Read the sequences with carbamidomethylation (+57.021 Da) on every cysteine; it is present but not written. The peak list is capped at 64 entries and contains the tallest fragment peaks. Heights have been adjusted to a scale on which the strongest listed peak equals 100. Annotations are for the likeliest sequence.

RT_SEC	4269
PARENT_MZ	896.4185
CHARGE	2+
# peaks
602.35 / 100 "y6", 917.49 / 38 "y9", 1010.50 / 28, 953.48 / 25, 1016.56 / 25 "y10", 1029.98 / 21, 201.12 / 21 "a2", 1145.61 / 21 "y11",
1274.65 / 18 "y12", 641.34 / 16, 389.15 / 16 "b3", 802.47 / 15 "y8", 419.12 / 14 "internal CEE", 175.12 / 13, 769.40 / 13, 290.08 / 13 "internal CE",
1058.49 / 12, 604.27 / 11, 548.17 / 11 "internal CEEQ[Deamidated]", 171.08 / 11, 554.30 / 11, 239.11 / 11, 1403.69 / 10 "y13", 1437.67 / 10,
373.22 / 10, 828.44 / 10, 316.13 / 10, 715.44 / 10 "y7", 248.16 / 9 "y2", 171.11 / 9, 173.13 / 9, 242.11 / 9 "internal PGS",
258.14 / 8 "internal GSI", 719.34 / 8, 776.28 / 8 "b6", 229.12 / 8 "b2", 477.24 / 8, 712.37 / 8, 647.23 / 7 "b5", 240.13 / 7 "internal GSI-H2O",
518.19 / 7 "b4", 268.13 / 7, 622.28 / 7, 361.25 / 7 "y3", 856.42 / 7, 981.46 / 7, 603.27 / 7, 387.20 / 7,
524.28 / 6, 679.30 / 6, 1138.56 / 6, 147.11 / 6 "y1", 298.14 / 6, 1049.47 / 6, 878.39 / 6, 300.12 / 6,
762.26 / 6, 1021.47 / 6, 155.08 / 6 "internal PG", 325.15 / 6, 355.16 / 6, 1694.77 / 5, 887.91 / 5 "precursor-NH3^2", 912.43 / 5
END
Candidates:
1. DICEEQ[Deamidated]VN[Deamidated]SLPGSITK (firm)
Chemical formula: C74H122N18O31S
Mass error: -1.1 ppm
Matched intensity: 52%
Bond coverage: 12 of 15
From protein: Complement C3 (C3, P01024)
Protein's organism: Homo sapiens
Order not fixed by the main ion series: D1-I2, P11-S13

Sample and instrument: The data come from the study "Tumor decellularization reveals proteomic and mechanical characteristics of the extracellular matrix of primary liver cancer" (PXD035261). Organism(s): Homo sapiens. Enzyme used for proteolysis: trypsin. The instrument in this experiment was Orbitrap Fusion Lumos; ions were fragmented by HCD.